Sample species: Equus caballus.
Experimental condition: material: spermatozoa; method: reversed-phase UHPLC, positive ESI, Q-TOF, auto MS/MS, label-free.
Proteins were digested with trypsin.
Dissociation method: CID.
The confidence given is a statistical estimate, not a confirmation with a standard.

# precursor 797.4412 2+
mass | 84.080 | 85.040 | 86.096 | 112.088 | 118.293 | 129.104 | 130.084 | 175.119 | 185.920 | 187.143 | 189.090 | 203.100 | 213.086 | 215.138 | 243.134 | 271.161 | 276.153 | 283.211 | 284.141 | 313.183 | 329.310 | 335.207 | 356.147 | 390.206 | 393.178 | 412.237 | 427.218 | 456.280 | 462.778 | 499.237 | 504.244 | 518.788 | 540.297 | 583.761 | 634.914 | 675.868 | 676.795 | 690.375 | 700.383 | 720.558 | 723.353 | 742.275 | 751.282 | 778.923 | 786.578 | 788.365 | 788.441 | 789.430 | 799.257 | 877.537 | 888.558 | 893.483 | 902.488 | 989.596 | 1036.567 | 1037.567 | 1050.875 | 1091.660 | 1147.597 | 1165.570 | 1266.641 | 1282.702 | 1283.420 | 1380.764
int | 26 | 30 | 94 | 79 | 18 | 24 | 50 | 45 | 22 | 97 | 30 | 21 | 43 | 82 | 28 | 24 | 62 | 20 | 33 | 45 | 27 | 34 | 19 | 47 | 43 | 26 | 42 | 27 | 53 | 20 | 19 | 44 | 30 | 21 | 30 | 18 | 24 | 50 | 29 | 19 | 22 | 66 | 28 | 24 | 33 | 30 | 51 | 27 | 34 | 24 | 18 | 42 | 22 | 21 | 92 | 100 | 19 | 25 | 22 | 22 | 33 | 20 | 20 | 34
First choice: TLITEPTHYLIHR, probability 0.99
Formula: C73H116N20O20; Precursor mass error: +0.2 ppm; Intensity explained: 35%; Bond coverage: 4 of 12; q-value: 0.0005; Species: Equus caballus
What each peak is:
86.096 → immonium L/I
112.088 → immonium R-NH3
175.119 → y1
187.143 → a2
215.138 → b2
518.788 → y8(2+)
540.297 → b5-H2O
690.375 → y11(2+)
788.441 → precursor-H2O(2+)
1036.567 → y8
1037.567 → y8 M+1
1147.597 → y9-H2O
1282.702 → b11